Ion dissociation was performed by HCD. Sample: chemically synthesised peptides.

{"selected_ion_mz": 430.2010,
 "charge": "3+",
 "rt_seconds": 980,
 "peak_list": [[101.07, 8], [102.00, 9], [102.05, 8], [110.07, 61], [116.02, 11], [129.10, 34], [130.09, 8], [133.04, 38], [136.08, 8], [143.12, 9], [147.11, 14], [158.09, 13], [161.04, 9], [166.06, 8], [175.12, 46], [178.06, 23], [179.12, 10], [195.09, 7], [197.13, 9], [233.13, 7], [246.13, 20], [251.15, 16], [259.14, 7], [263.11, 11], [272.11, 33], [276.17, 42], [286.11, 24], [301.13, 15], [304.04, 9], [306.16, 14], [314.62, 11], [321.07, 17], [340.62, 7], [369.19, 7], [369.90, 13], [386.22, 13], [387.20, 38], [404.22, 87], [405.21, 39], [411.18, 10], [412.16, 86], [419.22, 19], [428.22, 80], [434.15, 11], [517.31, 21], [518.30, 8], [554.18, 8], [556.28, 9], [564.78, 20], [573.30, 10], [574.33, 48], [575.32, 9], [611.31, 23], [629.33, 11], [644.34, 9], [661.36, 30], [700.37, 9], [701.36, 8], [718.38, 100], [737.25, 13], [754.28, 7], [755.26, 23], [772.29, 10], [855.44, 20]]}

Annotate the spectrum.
{"imm(Q)": 101.07, "imm(H)": 110.07, "a1": 133.04, "y1-NH3": 158.09, "y1": 175.12, "internal HG": 195.09, "internal IH": 251.15, "y2-NH3": 259.14, "y2": 276.17, "b4++": 286.11, "b5++": 314.62, "b2": 321.07, "y3-H2O": 386.22, "y3-NH3": 387.20, "y3": 404.22, "internal C[+57.0215]IH": 411.18, "y8-H2O++": 419.22, "y8++": 428.22, "b3": 434.15, "y4": 517.31, "y10++": 564.78, "y5": 574.33, "y6-NH3": 644.34, "y6": 661.36, "y7-H2O": 700.37, "y7-NH3": 701.36, "y7": 718.38, "b7-H2O": 754.28, "b7": 772.29, "y8": 855.44}

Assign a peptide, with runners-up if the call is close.
C[+57.0215]C[+57.0215]IHGSGLQTR (secure)